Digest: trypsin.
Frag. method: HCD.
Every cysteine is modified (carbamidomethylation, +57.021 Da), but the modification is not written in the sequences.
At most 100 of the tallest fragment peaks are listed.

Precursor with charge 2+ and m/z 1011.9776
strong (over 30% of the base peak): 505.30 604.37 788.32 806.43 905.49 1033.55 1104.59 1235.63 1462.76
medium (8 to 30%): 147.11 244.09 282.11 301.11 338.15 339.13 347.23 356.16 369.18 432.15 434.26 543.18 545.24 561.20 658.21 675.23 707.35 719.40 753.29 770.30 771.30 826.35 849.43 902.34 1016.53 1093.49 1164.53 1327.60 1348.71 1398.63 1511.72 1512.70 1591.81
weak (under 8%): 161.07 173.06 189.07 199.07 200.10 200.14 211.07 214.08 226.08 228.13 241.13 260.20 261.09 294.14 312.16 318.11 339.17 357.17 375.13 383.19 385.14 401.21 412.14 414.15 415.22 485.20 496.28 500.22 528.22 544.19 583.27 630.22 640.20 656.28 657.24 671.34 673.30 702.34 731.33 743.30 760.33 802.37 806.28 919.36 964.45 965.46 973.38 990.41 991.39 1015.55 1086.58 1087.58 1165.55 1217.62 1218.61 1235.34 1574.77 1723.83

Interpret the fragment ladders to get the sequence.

Precursor m/z 1011.9776, charge 2+, neutral mass 2021.941 Da.

y-ion series, C-terminus onward, starting at 19.018 (water plus a proton):
y1 147.11: +128.09 = K
y2 260.20: +113.09 = L/I
y3 347.23: +87.03 = S
y4 434.26: +87.03 = S
y5 505.30: +71.04 = A
y6 604.37: +99.07 = V
y7 719.40: +115.03 = D
y8 806.43: +87.03 = S
y9 905.49: +99.06 = V
y10 1033.55: +128.06 = Q
y11 1104.59: +71.04 = A
y12 1235.63: +131.04 = M
y13 1348.71: +113.08 = L/I
y14 1462.76: +114.05 = N
y15 1591.81: +129.05 = E
MH+ exceeds the last y ion by 431.14, corresponding to residues left unassigned

Beginning at a proton (1.007), read the b ions from the N-terminus:
b2 173.06: +172.05 = perhaps D + G (order unknown)
b3 244.09: +71.03 = A
b4 301.11: +57.02 = G
b5 432.15: +131.04 = M
b6 561.20: +129.05 = E
b7 675.23: +114.03 = N
b8 788.32: +113.09 = L/I
b9 919.36: +131.04 = M

The steps fix <gap 172.05>AGMENLMAQVSDVASSLK, where a mass stands for residues that they leave open. Each L may be isoleucine.

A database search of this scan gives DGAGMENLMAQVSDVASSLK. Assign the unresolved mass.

- DG: calculated 172.048, observed 172.05
Total: 2021.940 Da calculated, 2021.941 Da from the precursor.

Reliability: confident, 99%
What each peak is: 1104.59: y11; 1235.63: y12; 806.43: y8; 905.49: y9; 1033.55: y10; 505.30: y5; 604.37: y6; 1462.76: y14; 788.32: b8; 1348.71: y13; 658.21: b7-NH3; 434.26: y4; 1591.81: y15; 301.11: b4; 1016.53: y10-NH3; 771.30: b8-NH3; 244.09: b3; 719.40: y7; 347.23: y3; 432.15: b5; 543.18: b6-H2O; 561.20: b6; 675.23: b7; 147.11: y1; 902.34: b9-NH3; 375.13: internal MEN; 173.06: b2; 1218.61: y12-NH3; 1574.77: y15-NH3; 189.07: internal GM; 1015.55: y10-H2O; 973.38: b10-NH3; 260.20: y2; 401.21: internal VSDV; 318.11: internal GME; 1087.58: y11-H2O isotope; 1086.58: y11-H2O; 919.36: b9; 200.14: internal NL-CO; 228.13: internal NL; 200.10: internal AQ; 1217.62: y12-H2O; 760.33: a8; 161.07: internal GM-CO; 226.08: b3-H2O; 261.09: internal ME